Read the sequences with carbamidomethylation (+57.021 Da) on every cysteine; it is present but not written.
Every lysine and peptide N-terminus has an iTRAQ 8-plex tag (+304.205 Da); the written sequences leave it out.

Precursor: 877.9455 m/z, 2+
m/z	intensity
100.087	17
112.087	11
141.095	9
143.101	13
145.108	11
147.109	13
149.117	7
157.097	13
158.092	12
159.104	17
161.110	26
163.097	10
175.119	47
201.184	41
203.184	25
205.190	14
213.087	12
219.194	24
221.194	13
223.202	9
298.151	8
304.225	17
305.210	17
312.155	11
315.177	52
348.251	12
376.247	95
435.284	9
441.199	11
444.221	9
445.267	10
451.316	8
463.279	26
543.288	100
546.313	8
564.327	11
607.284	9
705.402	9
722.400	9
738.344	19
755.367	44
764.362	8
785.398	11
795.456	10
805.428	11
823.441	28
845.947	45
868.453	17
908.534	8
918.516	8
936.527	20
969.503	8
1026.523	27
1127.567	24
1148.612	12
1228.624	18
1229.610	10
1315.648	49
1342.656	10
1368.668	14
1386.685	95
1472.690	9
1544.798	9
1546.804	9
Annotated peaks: 175.119 [y1 +R], 607.284 [y5], 376.247 [b1 +A], 463.279 [b2 +S], 564.327 [b3 +T], 722.400 [b5 +TG], 823.441 [b6 +T], 936.527 [b7 +L], 1148.612 [b9 +PD], 158.092 [y1-NH3], 315.177 [y3-CH4SO], 444.221 [y4-CH4SO], 543.288 [y5-CH4SO], 755.367 [y7-CH4SO], 868.453 [y8-CH4SO], 1026.523 [y10-CH4SO], 1127.567 [y11-CH4SO], 1315.648 [y13-CH4SO], 445.267 [b2-H2O], 546.313 [b3-H2O], 805.428 [b6-H2O], 918.516 [b7-H2O], 348.251 [a1], 435.284 [a2], 908.534 [a7], 845.947 [precursor-CH4SO++], 312.155 [internal-PDV], 441.199 [internal-PDVE], 112.087 [imm(R-NH3)], 305.210 [tag ion]
Putative peptide: ASTTGTLPDVEGM(+15.99)R
Posterior probability: 0.99
Formula: C65[13C]7H123N20[15N]O27S; Theoretical neutral mass: 1753.8823 Da; Intensity explained: 58%; Organism: Phaeodactylum tricornutum; Peptide ends: one end was not made by the enzyme

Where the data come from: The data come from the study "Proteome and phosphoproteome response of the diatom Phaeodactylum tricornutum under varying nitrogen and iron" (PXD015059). The sample under study is from Phaeodactylum tricornutum. The sample: material: cells. The protease used was trypsin. These spectra were measured on LTQ Orbitrap Velos.